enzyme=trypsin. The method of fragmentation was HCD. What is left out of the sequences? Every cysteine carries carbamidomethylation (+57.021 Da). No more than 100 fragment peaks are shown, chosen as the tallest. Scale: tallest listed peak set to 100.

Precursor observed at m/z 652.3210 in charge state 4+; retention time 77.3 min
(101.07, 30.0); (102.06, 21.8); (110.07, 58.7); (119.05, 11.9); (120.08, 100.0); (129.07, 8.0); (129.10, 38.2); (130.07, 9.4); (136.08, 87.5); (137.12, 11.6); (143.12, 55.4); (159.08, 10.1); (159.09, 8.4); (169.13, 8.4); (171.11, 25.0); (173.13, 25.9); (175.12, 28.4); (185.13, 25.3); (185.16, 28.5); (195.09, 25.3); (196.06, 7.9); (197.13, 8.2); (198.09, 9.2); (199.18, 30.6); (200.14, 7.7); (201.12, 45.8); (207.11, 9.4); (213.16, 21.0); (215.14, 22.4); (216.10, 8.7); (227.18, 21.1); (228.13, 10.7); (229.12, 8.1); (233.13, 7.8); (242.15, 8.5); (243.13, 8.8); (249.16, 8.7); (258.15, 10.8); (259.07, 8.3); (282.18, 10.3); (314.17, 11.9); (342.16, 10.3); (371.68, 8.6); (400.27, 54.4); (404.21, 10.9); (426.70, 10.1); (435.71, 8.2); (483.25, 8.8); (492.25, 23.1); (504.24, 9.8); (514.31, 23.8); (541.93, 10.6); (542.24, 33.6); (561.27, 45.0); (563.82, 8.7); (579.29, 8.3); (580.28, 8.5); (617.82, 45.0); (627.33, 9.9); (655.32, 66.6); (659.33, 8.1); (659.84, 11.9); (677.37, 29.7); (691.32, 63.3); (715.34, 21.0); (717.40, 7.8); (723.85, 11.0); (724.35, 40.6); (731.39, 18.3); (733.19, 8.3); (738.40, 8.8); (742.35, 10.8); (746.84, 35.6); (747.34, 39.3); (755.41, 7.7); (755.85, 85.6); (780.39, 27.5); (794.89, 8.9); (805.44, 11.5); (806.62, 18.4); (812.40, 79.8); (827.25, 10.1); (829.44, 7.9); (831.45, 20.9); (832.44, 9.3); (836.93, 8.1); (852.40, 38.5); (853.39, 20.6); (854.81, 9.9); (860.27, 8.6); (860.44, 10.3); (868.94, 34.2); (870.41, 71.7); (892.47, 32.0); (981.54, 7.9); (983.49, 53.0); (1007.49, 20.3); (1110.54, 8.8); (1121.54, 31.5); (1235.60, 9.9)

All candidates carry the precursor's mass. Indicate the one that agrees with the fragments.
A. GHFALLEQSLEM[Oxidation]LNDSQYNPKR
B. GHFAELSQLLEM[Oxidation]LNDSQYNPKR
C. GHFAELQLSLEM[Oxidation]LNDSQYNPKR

It is B, GHFAELSQLLEM[Oxidation]LNDSQYNPKR. The b and y ion matches total 19 for A, 26 for B and 21 for C.

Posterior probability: 99%
Explained peaks:
101.07	imm. Q
102.06	imm. E
110.07	imm. H
120.08	imm. F
136.08	imm. Y
173.13	int. LS-CO
175.12	y1
195.09	b2
198.09	int. SQ-H2O
199.18	int. LL-CO
200.14	int. LN-CO
201.12	int. LS
215.14	int. EL-CO
216.10	int. SQ
227.18	int. LL
228.13	int. LN
242.15	int. QL
243.13	int. EL
342.16	b3
371.68	b7²⁺
400.27	y3
426.70	b8-H2O²⁺
435.71	b8²⁺
483.25	b9-H2O²⁺
492.25	b9²⁺
504.24	y8²⁺
514.31	y4
541.93	y13³⁺
542.24	b5
561.27	y9²⁺
617.82	y10²⁺
627.33	a6
655.32	b6
677.37	y5
691.32	y11²⁺
724.35	b7-H2O
742.35	b7
746.84	y12-H2O²⁺
747.34	y12-NH3²⁺
755.85	y12²⁺
780.39	y13-CH4SO²⁺
805.44	y6
812.40	y13²⁺
852.40	b8-H2O
853.39	b8-NH3
868.94	y14²⁺
870.41	b8
892.47	y7
983.49	b9
1007.49	y8
1121.54	y9